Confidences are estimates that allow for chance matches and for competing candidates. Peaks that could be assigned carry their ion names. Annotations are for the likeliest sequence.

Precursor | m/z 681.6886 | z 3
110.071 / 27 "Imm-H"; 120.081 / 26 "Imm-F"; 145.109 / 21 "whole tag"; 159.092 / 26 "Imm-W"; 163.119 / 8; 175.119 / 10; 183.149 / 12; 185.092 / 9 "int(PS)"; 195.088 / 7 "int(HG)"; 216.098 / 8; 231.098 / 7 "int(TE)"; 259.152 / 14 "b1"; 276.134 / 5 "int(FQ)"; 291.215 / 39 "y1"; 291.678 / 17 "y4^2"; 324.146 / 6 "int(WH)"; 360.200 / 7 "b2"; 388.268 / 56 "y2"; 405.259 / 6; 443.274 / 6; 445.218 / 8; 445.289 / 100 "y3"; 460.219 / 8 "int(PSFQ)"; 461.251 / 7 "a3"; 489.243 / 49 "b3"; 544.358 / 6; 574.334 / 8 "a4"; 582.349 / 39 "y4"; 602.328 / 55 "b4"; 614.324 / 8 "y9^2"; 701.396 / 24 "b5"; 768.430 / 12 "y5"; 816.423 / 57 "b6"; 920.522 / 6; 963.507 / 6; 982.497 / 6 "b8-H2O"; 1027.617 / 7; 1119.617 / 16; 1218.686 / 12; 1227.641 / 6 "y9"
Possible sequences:
1. [iTRAQ4plex]-NTELVDPSFQWHGPK[iTRAQ4plex] - near certain
Molecular formula: C88[13C]6H139N23[15N]2O26 | Theoretical neutral mass: 2042.0465 Da | Error: -1.2 ppm | Share of listed intensity explained: 86% | Bonds covered: 11 of 14 | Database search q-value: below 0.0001 | From protein: Zona pellucida-binding protein 1 (Zpbp, Q62522) | Organism: Mus musculus

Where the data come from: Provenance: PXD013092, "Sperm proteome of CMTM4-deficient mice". Species: Mus musculus. Conditions of this sample: material: sperm; itraq mix: Cmtm4 knockout and wild type. The peptides result from digestion with trypsin. The instrument in this experiment was Q Exactive.